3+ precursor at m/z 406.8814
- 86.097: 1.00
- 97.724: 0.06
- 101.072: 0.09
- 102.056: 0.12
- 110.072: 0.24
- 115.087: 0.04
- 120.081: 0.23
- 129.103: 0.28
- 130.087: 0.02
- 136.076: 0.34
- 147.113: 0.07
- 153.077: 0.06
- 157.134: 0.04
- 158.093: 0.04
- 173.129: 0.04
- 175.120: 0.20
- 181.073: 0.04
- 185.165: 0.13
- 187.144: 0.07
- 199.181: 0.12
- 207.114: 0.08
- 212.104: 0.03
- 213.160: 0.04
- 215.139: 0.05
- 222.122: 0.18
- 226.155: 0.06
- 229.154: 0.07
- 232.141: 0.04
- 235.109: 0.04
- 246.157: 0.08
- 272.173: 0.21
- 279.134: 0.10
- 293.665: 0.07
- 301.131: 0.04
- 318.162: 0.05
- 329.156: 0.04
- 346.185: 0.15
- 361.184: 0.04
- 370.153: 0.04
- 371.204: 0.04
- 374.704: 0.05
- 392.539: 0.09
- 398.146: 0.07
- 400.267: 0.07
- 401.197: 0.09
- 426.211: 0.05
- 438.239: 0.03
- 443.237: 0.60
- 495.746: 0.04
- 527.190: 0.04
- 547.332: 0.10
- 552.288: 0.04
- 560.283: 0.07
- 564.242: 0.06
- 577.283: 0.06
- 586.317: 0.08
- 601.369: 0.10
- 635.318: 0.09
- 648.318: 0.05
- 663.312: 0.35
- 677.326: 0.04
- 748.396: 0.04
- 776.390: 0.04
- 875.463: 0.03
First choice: VDRYELPNGR
Probability: 0.99
Could also be: n/a
Matched intensity: 49% | Cleavages seen: 7 of 9 | From protein: Adenosylhomocysteinase (NEMVEDRAFT_v1g234207, A7RME1) | Location: 327-336 | Precursor neutral mass: 1217.622 Da
Peak assignments:
86.097 imm. L/I
443.237 y4
663.312 b5
136.076 imm. Y
175.120 y1
222.122 y4++
346.185 y3
102.056 imm. E
635.318 a5
560.283 y9++
564.242 int. DRYE
426.211 y4-NH3
371.204 b3
158.093 y1-NH3
776.390 b6
329.156 y3-NH3
232.141 y2
212.104 int. PN

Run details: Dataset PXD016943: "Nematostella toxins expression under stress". Origin (species): Nematostella vectensis. Sample conditions: material: whole polyps (3 females pooled); strain: North Carolina population; treatment: control (20 °C, normal conditions). Protease used: trypsin. Which instrument and fragmentation? Q Exactive and HCD.